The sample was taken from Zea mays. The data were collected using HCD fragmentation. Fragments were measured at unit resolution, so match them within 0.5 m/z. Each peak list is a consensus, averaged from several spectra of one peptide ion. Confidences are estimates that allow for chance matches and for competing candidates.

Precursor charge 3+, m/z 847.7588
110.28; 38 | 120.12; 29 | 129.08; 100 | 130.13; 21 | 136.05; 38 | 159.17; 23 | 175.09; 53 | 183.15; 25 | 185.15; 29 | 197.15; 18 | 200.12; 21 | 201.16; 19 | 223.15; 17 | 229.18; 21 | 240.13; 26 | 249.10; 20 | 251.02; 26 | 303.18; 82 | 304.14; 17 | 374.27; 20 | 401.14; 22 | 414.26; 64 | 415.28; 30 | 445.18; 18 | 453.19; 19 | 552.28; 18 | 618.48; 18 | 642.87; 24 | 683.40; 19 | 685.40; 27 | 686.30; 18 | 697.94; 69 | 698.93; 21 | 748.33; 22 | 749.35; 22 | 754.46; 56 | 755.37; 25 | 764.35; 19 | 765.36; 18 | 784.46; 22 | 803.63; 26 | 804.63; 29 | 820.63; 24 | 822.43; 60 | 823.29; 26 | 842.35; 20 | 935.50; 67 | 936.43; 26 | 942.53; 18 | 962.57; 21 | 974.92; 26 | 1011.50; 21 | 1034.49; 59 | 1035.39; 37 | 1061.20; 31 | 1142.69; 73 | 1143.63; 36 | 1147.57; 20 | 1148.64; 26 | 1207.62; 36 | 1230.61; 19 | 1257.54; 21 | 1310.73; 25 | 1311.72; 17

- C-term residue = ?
  R (arginine).

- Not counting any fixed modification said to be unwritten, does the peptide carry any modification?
  No reportable modification.

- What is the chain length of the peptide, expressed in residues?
  22 residues.

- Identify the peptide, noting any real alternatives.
  KEYGDSYVSVEHLVLGFAEDKR, probability 99%

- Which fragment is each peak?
  - y(1), 175.09
- y(2), 303.18
- y(6), 765.36
- y(7), 822.43
- y(8), 935.50
- y(9), 1034.49
- y(10), 1147.57
- y(11)^2, 642.87
- y(17)^2, 974.92
- y(19)^2, 1061.20
- y(20)^2, 1142.69
- b(8), 942.53
- b(11), 1257.54
- b(12)^2, 697.94
- b(13)^2, 754.46
- b(17)^2, 962.57
- b(9)-18, 1011.50
- immonium F, 120.12
- immonium Y, 136.05
- y(7) iso1, 823.29
- y(8) iso1, 936.43
- y(9) iso1, 1035.39

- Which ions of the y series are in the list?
  y1, y2, y6, y7, y8, y9, y10, y11, y17, y19 and y20.

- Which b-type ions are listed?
  b8, b11, b12, b13 and b17.

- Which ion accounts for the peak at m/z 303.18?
  The ion y(2) gives the peak at m/z 303.18; it corresponds to the last 2 residues (KR), charge 1+.